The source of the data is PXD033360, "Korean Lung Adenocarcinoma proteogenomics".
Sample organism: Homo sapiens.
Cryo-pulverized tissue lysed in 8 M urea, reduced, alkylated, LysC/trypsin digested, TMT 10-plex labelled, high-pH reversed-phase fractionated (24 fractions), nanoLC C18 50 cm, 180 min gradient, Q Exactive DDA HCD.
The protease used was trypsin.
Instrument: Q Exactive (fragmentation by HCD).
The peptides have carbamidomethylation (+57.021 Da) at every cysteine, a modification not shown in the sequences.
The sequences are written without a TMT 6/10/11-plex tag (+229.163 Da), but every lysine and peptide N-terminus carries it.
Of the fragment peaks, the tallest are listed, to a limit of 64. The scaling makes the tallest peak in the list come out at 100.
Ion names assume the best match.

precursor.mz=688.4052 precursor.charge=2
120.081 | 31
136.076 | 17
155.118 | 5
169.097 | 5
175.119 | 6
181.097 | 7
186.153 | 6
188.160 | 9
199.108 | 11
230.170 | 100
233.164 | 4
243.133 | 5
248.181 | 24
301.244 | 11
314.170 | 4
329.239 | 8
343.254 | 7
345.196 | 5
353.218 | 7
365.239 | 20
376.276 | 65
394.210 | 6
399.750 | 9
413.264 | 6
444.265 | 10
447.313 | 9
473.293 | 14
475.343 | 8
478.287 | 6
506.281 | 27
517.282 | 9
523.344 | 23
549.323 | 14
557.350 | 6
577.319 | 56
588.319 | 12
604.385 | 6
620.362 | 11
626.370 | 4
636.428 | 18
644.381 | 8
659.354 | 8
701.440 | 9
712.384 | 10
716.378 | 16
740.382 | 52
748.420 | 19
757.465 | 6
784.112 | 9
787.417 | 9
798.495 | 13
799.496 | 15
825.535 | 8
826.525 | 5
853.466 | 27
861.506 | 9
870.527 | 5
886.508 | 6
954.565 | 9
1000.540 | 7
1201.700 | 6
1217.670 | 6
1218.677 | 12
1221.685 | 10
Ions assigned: imm F = 120.081, imm Y = 136.076, tag ion = 230.170, y1 = 376.276, y2 = 523.344, a3 = 549.323, b3 = 577.319, y3 = 636.428, a4 = 712.384, b4 = 740.382, y4 = 799.496, b5 = 853.466, b6 = 1000.540
Match: SYPYLFK, 0.70; another sequence or form, 0.30
Measured neutral mass: 1374.796 Da